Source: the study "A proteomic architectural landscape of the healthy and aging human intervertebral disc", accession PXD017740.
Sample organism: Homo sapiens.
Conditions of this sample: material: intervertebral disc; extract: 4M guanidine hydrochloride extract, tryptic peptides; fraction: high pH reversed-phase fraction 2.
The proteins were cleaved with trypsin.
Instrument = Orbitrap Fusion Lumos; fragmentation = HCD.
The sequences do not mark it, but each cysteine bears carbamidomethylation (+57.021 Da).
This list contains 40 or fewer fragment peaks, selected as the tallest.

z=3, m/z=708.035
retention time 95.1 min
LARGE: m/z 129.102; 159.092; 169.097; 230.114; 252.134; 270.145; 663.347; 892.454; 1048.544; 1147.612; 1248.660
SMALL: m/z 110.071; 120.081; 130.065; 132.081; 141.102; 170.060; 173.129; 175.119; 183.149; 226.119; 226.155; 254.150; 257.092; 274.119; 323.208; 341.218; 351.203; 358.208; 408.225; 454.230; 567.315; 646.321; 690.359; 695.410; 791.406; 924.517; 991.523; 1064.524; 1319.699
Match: WSTQASSVTHLPIENLKPN (prob. 60%)
Fragment matches:
- imm(H), 110.071
- imm(W), 159.092
- y(2)+, 230.114
- b(2)+, 274.119
- y(3)+, 358.208
- y(8)+, 924.517